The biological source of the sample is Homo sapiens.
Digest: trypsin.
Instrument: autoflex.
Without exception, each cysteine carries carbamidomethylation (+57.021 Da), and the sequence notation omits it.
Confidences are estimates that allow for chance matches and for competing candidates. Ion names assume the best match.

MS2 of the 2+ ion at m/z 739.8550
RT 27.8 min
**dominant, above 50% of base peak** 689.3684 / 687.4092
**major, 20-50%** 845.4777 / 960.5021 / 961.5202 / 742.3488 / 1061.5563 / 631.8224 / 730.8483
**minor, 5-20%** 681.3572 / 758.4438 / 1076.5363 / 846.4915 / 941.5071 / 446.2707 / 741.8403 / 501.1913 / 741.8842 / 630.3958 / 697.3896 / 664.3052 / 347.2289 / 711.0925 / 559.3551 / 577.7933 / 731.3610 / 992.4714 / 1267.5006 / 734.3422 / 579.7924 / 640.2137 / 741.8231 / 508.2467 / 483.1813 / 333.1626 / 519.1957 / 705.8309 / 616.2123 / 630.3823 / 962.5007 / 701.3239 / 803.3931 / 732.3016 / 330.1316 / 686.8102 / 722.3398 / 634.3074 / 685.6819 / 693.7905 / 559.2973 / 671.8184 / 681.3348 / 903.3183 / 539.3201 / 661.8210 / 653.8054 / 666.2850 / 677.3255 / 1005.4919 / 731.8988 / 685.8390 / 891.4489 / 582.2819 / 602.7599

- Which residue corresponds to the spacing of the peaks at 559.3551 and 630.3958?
  Observed difference: 71.0407. Matching residue: alanine (A). Residue mass: 71.0371.

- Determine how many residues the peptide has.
  Residue count: 15.

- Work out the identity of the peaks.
  m/z 446.2707: y4
m/z 559.3551: y5
m/z 630.3958: y6
m/z 687.4092: y7
m/z 758.4438: y8
m/z 845.4777: y9
m/z 960.5021: y10
m/z 1061.5563: y11
m/z 631.8224: y13^2+
m/z 519.1957: b5
m/z 579.7924: y12-NH3^2+
m/z 501.1913: b5-H2O
m/z 616.2123: b6-H2O
m/z 903.3183: b10-NH3
m/z 730.8483: precursor-H2O^2+

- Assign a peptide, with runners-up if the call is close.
  ESSNTDSAGALGTLR (very high)

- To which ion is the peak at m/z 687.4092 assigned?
  The signal at m/z 687.4092 is annotated y7: the last 7 residues (GALGTLR), charge 1+.

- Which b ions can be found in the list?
  b5.

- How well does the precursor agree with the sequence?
  Theoretical m/z = 739.8577, thus error = -3.7 ppm.

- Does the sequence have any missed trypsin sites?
  None present.